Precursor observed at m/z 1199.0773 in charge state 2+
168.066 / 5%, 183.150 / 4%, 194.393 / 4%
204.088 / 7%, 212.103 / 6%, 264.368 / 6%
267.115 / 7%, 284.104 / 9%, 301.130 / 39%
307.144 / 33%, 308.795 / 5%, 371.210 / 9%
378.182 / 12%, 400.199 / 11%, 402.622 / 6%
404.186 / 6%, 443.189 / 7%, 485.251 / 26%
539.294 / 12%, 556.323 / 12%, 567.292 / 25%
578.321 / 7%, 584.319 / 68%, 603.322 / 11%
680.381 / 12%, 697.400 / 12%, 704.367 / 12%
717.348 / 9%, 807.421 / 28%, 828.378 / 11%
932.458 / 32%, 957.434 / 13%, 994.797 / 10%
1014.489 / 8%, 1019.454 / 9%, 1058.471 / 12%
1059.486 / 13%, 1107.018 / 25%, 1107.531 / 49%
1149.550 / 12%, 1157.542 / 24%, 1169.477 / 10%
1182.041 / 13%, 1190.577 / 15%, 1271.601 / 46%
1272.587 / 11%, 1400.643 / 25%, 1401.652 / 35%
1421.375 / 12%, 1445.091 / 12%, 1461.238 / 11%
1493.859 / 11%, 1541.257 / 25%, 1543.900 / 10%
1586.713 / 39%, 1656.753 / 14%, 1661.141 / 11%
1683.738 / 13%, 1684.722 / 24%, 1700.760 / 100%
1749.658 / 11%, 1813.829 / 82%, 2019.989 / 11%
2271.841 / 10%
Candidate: AIWNVINWENVTERYMAC[Carbamidomethyl]K
ID confidence: 0.99
Modifications: carbamidomethylation on C18
Chemical formula: C107H161N29O30S2
Monoisotopic mass: 2396.1406 Da
Mass error: -0.2 ppm
Share of listed intensity explained: 60%
Cleavages seen: 14 of 18
Source protein: Superoxide dismutase [Mn], mitochondrial (SOD2, P04179)
Precursor neutral mass: 2396.140 Da
Residues the ladder does not order: A1-I2, R14-M16, C18-K19
Peak identities:
168.066 / 5% (none), 183.150 / 4% (none), 194.393 / 4% (none)
204.088 / 7% (none), 212.103 / 6% (none), 264.368 / 6% (none)
267.115 / 7% (none), 284.104 / 9% (none), 301.130 / 39% (internal WN)
307.144 / 33% (y2), 308.795 / 5% (none), 371.210 / 9% (b3)
378.182 / 12% (y3), 400.199 / 11% (internal WNV), 402.622 / 6% (none)
404.186 / 6% (none), 443.189 / 7% (none), 485.251 / 26% (b4)
539.294 / 12% (none), 556.323 / 12% (a5), 567.292 / 25% (b5-NH3)
578.321 / 7% (none), 584.319 / 68% (b5), 603.322 / 11% (none)
680.381 / 12% (b6-NH3), 697.400 / 12% (b6), 704.367 / 12% (none)
717.348 / 9% (none), 807.421 / 28% (none), 828.378 / 11% (y6)
932.458 / 32% (none), 957.434 / 13% (y7), 994.797 / 10% (none)
1014.489 / 8% (none), 1019.454 / 9% (none), 1058.471 / 12% (y8)
1059.486 / 13% (none), 1107.018 / 25% (y17²⁺), 1107.531 / 49% (none)
1149.550 / 12% (none), 1157.542 / 24% (y9), 1169.477 / 10% (none)
1182.041 / 13% (none), 1190.577 / 15% (precursor-NH3²⁺), 1271.601 / 46% (y10)
1272.587 / 11% (none), 1400.643 / 25% (y11), 1401.652 / 35% (y11 isotope)
1421.375 / 12% (none), 1445.091 / 12% (none), 1461.238 / 11% (none)
1493.859 / 11% (none), 1541.257 / 25% (none), 1543.900 / 10% (none)
1586.713 / 39% (y12), 1656.753 / 14% (none), 1661.141 / 11% (none)
1683.738 / 13% (y13-NH3), 1684.722 / 24% (none), 1700.760 / 100% (y13)
1749.658 / 11% (none), 1813.829 / 82% (y14), 2019.989 / 11% (b16)
2271.841 / 10% (none)

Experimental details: Sampled organism(s): Homo sapiens. The sample: strain: U2OS; treatment: hydroxyurea; time: 24 h; extract: His10-SUMO-2 conjugate purification (denaturing). For digestion, trypsin was used. Peptides were fragmented with HCD.